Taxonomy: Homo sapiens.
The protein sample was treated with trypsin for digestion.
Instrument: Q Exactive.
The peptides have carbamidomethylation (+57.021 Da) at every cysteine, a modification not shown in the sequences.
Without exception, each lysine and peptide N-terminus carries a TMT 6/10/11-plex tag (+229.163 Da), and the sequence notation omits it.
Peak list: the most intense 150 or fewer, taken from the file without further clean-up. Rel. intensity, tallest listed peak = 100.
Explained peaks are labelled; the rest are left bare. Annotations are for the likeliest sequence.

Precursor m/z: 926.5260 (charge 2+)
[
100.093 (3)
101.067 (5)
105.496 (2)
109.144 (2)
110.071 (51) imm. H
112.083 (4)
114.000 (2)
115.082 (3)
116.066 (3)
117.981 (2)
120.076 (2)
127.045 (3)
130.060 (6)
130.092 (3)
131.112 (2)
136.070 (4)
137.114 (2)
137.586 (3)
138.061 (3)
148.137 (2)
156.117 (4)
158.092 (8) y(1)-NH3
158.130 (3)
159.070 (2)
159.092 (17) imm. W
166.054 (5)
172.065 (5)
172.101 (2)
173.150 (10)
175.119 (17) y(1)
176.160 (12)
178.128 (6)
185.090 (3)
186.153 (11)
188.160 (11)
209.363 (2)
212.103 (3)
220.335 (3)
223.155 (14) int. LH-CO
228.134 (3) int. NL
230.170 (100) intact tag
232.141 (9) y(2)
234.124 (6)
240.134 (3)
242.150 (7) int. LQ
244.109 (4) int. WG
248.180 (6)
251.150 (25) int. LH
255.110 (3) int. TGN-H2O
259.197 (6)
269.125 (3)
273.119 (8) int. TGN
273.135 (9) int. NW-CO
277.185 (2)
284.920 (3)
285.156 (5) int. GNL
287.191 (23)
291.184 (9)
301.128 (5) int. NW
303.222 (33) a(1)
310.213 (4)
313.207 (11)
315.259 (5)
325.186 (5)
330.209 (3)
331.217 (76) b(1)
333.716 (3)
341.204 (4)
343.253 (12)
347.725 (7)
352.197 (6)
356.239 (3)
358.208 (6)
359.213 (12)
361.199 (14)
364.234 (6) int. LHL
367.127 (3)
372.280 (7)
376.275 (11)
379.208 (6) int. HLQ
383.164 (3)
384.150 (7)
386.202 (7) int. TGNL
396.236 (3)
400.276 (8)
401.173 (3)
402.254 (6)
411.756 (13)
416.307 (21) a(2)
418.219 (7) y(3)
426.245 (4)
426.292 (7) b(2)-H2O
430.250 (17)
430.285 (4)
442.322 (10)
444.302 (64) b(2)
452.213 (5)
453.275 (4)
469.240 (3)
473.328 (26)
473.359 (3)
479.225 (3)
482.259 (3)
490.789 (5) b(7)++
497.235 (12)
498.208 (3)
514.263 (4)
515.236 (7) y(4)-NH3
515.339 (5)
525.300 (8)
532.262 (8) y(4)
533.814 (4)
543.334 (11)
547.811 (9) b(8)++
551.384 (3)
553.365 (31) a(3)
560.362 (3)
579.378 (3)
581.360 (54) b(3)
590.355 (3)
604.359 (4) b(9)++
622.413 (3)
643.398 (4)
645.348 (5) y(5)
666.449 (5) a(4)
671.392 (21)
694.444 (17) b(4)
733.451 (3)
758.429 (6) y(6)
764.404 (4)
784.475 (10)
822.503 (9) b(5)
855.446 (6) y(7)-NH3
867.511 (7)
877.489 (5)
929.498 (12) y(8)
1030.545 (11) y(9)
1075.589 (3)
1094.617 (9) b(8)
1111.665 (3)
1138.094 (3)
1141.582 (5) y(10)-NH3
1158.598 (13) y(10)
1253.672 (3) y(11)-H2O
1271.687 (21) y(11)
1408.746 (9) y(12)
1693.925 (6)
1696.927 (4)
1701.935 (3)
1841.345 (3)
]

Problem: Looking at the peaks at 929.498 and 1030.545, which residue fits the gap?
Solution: Here the gap is 101.047, a match for threonine (T) with its residue mass of 101.048.

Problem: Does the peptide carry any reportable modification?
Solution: No, there is none to report.

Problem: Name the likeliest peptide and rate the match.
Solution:
#1 TLHLQTGNLLNWGR (confidence 0.99)

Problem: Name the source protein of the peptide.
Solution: Glutamate--cysteine ligase regulatory subunit (GCLM, P48507), residues 17 to 30.